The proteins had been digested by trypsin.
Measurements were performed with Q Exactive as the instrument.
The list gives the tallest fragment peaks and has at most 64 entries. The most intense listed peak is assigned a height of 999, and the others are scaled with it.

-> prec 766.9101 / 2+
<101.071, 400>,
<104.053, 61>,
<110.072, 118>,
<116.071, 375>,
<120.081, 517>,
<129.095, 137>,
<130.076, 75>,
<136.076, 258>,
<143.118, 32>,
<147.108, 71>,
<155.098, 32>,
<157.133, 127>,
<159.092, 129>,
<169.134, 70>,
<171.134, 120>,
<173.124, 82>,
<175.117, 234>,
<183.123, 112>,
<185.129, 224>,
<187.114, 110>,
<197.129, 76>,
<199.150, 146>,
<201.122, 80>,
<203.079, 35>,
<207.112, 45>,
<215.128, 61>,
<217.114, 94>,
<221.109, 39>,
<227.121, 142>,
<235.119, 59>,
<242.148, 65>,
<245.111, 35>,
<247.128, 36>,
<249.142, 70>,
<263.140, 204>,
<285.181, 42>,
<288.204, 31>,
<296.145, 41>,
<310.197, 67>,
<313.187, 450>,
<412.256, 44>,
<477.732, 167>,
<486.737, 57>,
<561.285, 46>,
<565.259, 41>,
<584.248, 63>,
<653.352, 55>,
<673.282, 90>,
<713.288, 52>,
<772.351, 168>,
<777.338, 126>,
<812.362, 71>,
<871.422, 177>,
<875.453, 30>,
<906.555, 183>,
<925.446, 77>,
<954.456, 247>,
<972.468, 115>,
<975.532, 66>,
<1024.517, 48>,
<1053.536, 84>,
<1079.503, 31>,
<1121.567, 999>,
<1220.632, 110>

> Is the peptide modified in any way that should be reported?
None.

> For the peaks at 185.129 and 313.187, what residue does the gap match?
The gap is 128.058, which matches glutamine (Q), residue mass 128.059.

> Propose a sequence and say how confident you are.
ALQVPVLVEYMDR (99%)

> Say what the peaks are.
y1: 175.117
y4: 584.248
y5: 713.288
y6: 812.362
y7: 925.446
y8: 1024.517
y9: 1121.567
y9++: 561.285
y10: 1220.632
b2: 185.129
b3: 313.187
b4: 412.256
a2: 157.133
imm Q: 101.071
imm M: 104.053
imm Y: 136.076

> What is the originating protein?
ubiquitinyl hydrolase 1 (OTUB1, A0A8V0X5G9), residues 297 to 309.